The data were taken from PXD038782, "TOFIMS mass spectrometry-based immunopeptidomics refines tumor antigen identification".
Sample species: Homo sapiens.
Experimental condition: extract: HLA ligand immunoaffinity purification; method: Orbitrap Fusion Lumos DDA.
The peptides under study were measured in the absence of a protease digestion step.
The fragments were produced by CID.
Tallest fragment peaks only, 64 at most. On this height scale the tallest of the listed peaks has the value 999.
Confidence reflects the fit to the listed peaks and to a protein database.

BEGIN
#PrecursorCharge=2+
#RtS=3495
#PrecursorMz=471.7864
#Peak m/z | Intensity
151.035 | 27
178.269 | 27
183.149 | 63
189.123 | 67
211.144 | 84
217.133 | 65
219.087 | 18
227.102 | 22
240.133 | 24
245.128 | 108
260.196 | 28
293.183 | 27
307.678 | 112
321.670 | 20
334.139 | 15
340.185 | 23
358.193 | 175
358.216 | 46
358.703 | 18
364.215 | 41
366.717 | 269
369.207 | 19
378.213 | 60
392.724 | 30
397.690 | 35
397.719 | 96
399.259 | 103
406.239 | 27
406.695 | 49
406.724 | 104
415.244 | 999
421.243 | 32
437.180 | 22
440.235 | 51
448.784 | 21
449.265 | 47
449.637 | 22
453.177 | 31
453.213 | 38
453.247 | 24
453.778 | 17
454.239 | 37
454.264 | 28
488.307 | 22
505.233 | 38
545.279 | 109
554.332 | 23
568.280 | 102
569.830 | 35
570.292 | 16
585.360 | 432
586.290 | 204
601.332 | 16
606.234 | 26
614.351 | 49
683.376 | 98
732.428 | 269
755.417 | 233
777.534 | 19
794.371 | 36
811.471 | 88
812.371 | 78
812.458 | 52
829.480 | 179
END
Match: IPFPVEKI
Match confidence: confident
Monoisotopic mass: 941.5586 Da | Mass error: -0.4 ppm | Matched intensity: 55% | Bond coverage: 7 of 7 | From protein: Nuclear factor erythroid 2-related factor 2 (NFE2L2, Q16236) | Protein's organism: Homo sapiens | Residues whose order the peaks leave open: none
Explained peaks: 260.196 is y2 | 488.307 is y4 | 585.360 is y5 | 293.183 is y5(2+) | 732.428 is y6 | 366.717 is y6(2+) | 829.480 is y7 | 415.244 is y7(2+) | 211.144 is b2 | 358.216 is b3 | 554.332 is b5 | 683.376 is b6 | 811.471 is b7 | 406.239 is b7(2+) | 812.458 is y7-NH3 | 183.149 is a2 | 217.133 is int(PF-CO) | 245.128 is int(PF) | 454.264 is int(PVEK) | 570.292 is int(PFPVE)